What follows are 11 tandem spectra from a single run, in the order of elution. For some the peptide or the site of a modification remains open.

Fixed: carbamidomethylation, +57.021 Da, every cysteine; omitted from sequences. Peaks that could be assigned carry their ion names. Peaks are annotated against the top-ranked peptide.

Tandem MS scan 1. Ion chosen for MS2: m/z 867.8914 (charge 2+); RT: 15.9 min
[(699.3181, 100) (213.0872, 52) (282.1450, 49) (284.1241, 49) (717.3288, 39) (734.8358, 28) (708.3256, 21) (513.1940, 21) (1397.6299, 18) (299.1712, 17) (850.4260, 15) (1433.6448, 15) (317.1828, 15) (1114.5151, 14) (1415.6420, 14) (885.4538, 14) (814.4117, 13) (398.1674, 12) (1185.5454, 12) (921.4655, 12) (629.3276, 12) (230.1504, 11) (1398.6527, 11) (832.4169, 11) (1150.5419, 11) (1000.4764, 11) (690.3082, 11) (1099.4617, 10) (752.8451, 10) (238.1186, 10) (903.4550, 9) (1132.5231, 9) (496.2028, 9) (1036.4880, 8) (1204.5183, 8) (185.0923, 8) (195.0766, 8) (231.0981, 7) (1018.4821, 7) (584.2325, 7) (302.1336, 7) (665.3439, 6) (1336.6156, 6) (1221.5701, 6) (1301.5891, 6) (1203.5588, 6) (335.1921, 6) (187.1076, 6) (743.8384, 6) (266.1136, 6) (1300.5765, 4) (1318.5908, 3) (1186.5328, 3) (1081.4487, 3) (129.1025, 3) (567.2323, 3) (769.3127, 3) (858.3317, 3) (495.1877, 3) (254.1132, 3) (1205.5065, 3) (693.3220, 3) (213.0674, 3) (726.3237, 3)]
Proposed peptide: no confident match

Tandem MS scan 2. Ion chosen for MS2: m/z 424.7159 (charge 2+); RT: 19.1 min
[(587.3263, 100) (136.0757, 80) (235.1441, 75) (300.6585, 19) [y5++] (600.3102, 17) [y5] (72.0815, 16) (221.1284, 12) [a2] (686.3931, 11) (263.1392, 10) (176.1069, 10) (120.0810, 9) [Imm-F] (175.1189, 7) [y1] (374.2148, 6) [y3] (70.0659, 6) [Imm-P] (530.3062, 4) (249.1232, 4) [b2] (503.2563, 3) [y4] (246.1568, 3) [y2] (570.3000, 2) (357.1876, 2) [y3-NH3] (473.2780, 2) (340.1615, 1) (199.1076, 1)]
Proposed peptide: FTPEQAR [probable]
Backbone bonds with an ion: 5 of 6

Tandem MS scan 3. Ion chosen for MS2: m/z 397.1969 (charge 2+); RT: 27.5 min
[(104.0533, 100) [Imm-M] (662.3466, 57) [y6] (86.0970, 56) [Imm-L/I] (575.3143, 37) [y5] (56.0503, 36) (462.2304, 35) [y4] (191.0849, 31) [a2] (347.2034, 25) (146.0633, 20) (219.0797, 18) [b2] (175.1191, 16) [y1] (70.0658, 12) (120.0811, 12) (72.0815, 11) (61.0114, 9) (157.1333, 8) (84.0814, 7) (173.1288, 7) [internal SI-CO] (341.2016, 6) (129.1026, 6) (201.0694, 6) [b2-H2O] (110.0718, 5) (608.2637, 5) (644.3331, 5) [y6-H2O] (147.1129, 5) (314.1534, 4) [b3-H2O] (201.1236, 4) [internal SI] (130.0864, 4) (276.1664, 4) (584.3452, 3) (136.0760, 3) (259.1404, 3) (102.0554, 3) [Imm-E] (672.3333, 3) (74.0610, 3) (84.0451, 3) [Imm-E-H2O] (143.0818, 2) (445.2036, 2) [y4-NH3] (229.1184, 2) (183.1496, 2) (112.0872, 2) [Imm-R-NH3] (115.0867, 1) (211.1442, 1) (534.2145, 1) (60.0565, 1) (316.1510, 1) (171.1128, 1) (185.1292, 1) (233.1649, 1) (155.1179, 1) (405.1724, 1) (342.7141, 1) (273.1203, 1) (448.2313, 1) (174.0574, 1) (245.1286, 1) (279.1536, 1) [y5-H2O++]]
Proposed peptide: MSISAER [likely]

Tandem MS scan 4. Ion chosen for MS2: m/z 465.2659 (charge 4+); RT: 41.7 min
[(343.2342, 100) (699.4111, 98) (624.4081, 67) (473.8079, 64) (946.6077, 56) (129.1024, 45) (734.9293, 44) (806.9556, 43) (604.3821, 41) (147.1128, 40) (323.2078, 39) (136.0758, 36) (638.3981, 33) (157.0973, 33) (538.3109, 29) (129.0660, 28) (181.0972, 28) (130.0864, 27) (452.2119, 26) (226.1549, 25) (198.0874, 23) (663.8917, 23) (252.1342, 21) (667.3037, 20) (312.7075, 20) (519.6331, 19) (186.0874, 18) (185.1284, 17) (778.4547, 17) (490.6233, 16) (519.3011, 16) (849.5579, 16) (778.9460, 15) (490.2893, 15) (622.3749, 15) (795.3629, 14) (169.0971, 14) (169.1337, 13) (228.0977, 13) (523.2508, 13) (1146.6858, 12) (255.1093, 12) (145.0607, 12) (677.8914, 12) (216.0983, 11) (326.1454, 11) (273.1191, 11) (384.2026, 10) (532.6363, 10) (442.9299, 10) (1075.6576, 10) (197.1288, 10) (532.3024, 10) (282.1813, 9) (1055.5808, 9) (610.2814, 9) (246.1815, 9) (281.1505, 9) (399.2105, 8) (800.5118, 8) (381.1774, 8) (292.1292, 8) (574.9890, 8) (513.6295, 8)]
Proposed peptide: unknown

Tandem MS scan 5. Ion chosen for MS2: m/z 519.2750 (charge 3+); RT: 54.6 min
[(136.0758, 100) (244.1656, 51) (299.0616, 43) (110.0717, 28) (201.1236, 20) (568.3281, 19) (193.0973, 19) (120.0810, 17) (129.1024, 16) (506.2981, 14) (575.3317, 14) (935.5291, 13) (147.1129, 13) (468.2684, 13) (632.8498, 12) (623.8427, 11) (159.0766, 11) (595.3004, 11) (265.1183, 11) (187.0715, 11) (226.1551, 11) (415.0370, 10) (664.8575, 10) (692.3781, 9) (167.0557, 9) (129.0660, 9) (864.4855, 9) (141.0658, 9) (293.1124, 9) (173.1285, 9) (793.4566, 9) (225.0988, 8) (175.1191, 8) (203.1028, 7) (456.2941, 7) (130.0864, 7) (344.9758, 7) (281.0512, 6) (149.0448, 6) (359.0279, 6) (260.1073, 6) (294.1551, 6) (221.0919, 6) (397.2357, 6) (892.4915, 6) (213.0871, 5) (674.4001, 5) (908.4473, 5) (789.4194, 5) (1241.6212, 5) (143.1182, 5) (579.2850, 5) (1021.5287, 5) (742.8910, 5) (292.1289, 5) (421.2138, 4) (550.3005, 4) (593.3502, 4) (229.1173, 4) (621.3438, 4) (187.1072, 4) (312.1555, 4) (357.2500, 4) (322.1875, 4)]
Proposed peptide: no confident match

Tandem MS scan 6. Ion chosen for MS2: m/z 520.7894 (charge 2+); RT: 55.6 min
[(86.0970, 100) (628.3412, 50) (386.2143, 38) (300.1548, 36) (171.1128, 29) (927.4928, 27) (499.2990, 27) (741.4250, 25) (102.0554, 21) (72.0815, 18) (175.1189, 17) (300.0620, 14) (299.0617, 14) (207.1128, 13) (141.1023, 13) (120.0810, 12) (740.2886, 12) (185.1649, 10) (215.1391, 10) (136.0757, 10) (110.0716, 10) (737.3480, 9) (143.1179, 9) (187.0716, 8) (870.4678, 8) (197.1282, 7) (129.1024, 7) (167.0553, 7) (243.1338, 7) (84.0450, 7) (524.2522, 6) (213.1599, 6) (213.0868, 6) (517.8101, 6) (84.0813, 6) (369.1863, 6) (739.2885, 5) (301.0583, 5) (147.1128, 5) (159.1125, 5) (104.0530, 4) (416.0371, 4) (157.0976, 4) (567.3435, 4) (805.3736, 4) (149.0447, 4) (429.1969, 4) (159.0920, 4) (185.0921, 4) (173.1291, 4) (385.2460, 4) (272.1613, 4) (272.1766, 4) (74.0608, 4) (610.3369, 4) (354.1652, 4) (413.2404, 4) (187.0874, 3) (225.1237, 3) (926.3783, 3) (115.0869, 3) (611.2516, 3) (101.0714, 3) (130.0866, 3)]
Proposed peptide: unassigned

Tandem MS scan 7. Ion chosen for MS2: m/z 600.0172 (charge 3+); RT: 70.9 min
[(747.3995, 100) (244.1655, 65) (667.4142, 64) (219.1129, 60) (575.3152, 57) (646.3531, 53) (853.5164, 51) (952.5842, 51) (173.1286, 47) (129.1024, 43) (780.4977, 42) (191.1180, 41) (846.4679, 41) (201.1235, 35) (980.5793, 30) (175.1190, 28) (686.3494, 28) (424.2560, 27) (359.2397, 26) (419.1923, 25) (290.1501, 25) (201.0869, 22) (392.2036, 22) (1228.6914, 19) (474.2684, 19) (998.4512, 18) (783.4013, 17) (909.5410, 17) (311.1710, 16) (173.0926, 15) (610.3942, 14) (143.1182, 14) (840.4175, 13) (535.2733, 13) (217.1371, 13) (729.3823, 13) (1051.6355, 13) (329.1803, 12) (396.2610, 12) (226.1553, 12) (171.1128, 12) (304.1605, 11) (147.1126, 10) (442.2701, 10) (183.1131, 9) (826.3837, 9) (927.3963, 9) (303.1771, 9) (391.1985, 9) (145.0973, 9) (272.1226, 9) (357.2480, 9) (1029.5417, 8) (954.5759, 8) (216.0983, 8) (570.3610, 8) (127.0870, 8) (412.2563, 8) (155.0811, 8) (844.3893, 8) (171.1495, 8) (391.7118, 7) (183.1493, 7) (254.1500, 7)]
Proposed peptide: unassigned

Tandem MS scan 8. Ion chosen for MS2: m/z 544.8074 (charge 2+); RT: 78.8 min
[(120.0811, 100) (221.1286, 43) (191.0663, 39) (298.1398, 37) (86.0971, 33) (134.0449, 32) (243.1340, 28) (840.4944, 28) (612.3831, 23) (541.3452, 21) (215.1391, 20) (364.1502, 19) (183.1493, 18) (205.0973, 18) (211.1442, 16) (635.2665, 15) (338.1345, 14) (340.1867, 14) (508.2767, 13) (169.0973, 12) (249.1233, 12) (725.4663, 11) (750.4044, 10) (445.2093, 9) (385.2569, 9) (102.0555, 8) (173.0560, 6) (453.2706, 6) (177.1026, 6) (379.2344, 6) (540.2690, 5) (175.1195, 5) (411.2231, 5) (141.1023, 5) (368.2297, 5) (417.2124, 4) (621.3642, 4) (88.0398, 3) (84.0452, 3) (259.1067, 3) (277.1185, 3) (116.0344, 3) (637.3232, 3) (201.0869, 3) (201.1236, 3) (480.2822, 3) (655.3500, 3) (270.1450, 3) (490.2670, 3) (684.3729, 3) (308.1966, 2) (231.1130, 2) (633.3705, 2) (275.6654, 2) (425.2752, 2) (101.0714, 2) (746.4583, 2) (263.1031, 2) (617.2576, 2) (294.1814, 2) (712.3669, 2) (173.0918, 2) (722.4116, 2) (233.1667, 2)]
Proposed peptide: not identified

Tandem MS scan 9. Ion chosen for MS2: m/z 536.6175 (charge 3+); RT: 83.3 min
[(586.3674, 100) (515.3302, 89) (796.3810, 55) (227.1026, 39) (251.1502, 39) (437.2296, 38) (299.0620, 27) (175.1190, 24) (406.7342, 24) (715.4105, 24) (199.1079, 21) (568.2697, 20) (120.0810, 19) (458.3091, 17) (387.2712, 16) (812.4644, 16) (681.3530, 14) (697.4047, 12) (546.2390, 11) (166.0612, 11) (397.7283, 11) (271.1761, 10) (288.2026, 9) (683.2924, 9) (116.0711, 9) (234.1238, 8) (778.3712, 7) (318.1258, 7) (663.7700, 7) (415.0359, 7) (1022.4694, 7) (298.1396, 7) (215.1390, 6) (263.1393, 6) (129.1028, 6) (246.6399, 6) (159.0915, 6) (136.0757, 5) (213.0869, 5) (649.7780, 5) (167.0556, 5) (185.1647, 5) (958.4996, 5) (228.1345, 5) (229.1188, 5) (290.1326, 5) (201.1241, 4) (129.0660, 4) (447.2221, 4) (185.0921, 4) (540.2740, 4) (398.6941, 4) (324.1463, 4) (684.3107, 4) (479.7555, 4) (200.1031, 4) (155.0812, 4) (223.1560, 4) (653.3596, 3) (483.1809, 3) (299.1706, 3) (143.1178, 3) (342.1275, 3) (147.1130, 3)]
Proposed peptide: unknown

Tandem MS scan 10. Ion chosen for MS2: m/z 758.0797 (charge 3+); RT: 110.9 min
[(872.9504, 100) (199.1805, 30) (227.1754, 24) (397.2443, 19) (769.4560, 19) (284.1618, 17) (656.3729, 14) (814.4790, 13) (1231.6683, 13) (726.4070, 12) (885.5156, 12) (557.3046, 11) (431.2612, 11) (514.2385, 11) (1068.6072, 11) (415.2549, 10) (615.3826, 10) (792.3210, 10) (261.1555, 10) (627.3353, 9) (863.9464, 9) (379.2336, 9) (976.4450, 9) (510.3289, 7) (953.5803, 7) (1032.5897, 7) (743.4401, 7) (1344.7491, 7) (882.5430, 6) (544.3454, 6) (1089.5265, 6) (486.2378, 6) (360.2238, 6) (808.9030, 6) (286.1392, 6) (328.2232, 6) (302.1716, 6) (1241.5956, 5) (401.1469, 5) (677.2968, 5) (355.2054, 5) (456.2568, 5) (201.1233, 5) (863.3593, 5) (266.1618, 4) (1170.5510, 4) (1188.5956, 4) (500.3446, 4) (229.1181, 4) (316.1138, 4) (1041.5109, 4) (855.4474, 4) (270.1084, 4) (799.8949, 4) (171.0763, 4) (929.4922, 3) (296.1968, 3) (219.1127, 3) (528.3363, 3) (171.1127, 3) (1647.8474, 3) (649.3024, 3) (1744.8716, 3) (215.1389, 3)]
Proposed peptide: unassigned

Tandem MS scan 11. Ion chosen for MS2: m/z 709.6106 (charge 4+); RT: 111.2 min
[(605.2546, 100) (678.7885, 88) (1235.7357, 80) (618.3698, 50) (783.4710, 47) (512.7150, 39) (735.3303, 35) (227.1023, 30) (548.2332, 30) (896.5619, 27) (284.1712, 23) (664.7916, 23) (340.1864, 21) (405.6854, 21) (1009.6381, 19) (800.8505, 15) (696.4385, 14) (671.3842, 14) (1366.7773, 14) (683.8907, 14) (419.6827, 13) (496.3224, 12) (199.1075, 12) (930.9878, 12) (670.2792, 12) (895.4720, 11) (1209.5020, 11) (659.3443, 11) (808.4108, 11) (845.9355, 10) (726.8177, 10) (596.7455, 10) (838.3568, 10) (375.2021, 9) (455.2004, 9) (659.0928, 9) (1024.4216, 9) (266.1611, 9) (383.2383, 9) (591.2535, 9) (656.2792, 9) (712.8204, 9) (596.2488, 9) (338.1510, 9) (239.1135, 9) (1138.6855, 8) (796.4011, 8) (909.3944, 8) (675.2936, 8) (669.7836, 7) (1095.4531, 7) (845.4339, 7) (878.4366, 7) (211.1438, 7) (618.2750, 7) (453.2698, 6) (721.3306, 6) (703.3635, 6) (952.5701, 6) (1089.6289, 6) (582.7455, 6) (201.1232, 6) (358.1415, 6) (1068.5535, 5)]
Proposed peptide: no peptide assigned

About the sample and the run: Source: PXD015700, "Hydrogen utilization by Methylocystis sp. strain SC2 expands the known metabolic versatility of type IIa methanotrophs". The sample under study is from Methylocystis hydrogenophila. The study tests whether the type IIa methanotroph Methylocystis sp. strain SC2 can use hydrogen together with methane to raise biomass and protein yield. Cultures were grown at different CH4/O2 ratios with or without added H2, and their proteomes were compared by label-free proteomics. Sample conditions: strain: SC2; material: cells. Proteins were proteolysed with trypsin. The spectra were recorded on Q Exactive.